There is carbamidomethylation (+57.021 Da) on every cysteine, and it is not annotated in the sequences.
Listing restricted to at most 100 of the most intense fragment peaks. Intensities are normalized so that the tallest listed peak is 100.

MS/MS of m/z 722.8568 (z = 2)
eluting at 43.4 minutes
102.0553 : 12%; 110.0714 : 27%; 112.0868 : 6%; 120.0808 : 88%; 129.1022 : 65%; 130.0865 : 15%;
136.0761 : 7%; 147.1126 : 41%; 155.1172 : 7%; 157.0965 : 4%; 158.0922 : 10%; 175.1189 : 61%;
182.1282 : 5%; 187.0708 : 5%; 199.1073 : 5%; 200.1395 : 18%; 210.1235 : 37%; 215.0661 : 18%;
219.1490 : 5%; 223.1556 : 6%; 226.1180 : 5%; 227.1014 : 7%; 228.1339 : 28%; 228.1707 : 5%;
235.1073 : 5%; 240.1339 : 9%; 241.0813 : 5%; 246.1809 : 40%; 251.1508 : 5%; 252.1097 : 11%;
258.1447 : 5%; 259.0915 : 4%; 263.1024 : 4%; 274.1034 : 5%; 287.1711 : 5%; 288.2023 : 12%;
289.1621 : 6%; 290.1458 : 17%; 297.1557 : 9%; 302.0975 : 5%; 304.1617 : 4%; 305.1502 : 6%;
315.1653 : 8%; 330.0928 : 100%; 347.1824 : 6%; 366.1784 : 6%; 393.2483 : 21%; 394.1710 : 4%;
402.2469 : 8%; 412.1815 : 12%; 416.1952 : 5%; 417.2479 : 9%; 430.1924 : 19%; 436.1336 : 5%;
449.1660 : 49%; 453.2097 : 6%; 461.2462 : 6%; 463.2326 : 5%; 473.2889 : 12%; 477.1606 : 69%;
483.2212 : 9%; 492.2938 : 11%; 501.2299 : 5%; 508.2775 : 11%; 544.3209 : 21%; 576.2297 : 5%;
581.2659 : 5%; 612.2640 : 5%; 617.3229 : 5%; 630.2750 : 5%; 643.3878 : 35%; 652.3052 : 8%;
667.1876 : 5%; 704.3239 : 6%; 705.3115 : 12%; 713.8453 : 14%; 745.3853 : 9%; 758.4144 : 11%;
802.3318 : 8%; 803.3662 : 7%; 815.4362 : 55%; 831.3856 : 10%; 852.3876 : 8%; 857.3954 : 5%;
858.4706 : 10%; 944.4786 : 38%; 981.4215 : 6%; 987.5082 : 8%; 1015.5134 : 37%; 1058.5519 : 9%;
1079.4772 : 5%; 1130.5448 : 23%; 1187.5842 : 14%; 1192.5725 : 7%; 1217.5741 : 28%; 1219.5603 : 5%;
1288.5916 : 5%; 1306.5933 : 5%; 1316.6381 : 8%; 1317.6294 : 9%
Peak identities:
175.1189,y1 +R
289.1621,y2 +N
402.2469,y3 +L
473.2889,y4 +A
544.3209,y5 +A
643.3878,y6 +V
758.4144,y7 +D
815.4362,y8 +G
944.4786,y9 +E
1015.5134,y10 +A
1130.5448,y11 +D
1217.5741,y12 +S
157.0965,b1 +[+27.9949]-K
228.1339,b2 +A
315.1653,b3 +S
430.1924,b4 +D
501.2299,b5 +A
630.2750,b6 +E
158.0922,y1-NH3
210.1235,b2-H2O
297.1557,b3-H2O
412.1815,b4-H2O
483.2212,b5-H2O
612.2640,b6-H2O
129.1022,a1
200.1395,a2
287.1711,a3
713.8453,prec-H2O++
187.0708,int. DA
274.1034,int. ASD
302.0975,int. EGD
102.0553,Imm-E
112.0868,Imm-R-NH3
Best hit: [+27.9949]-KASDAEGDVAALNR, very likely, 85% / something else, long shot, 15%
Modified residues: formylation on the N-terminus
Backbone bonds with an ion: 13 of 13
Source protein: Isoform 2 of Tropomyosin alpha-4 chain (TPM4, P67936-2)
Location: 77-90

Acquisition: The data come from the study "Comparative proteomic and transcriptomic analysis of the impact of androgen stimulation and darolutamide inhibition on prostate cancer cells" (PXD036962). The sample material stems from Homo sapiens. The enzyme used for digestion was trypsin. Setup: Q Exactive Plus, HCD.